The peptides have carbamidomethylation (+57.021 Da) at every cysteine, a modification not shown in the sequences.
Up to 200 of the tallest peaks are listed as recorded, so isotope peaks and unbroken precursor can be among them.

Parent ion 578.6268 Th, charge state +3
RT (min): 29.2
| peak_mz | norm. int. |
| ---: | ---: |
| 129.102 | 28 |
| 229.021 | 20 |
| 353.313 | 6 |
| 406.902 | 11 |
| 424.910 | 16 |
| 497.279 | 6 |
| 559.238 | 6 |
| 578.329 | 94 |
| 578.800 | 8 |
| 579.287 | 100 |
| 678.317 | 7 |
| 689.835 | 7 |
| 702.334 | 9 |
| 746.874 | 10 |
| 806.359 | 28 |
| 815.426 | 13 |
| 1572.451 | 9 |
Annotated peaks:
m/z 806.359: y7
m/z 129.102: b2^2
m/z 815.426: b8
m/z 702.334: b7
Shortlist:
  KKADGSDLISTDAEQR - good
Modified residues: none | Precursor error: -0.3 ppm | Backbone bonds with an ion: 4 of 15 | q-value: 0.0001 | Protein: PEX5-related protein (PEX5L, Q8IYB4) | Protein positions: 139-154 | Neutral mass: 1732.859 Da | Stretches of unproven order: A3-D7, S10-R16

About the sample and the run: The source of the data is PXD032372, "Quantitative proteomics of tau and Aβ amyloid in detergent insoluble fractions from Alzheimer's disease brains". Species sampled: Homo sapiens. Proteolytic enzyme: trypsin. Peptides were fragmented with HCD and the spectra were recorded on Orbitrap Eclipse.